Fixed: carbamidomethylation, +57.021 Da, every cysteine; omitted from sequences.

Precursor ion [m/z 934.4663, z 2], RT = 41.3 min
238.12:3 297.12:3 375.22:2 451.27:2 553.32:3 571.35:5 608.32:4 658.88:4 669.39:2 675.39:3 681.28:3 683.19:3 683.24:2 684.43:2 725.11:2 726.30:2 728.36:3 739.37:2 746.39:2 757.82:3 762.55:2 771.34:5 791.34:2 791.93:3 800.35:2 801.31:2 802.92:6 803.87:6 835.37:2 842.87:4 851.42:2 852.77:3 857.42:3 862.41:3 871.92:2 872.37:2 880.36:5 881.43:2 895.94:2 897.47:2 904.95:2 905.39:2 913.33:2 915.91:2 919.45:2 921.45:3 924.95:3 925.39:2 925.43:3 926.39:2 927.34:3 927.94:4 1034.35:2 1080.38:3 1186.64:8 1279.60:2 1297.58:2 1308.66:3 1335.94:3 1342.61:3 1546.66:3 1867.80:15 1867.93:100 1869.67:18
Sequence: YTCEKPGGQYIPVEVK - 75%; YTCEKPGGQYLPVEVK - 15%
Annotated peaks, taking the likeliest candidate: 1867.93 = prec; 1186.64 = y(11); 571.35 = y(5); 375.22 = y(3); 1297.58 = b(11); 684.43 = y(6)

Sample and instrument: Protein digestion was performed with trypsin. Run on timsTOF Pro.